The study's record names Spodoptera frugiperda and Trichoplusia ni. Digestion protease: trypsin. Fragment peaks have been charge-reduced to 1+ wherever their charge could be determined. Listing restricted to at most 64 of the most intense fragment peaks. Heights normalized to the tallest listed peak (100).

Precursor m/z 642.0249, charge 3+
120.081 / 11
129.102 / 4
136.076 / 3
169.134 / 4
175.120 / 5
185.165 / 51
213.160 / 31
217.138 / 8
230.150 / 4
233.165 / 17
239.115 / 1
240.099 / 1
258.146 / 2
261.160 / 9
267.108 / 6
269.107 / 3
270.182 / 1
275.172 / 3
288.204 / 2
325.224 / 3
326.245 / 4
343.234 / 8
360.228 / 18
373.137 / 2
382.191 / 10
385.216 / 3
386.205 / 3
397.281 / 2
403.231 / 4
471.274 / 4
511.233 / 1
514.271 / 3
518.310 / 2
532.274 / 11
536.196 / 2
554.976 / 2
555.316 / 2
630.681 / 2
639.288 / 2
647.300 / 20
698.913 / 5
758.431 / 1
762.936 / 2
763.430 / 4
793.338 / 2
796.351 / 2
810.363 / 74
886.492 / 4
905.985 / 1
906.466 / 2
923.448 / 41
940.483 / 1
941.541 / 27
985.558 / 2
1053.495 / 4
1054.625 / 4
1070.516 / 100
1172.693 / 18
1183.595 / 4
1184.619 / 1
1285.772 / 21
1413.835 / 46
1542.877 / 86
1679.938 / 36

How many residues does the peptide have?
Residues: 16.

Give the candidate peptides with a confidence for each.
LMHEQLGIVQTRPVFR (firm, 99%)

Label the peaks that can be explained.
175.120: y1; 518.310: y4; 1172.693: y10; 1285.772: y11; 1413.835: y12; 1542.877: y13; 1679.938: y14; 905.985: y15^2+; 382.191: b3; 511.233: b4; 639.288: b5; 758.431: y6-NH3; 886.492: y7-NH3; 985.558: y8-NH3; 698.913: y12-NH3^2+; 762.936: y13-H2O^2+; 763.430: y13-NH3^2+; 217.138: a2; 270.182: GIV internal; 120.081: immonium F

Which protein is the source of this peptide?
Probable Ufm1-specific protease 2 (LOC113508396, A0A7E5X1Y1, Trichoplusia ni), residues 349 to 364.

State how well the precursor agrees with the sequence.
+0.8 ppm, based on a calculated m/z of 642.0244.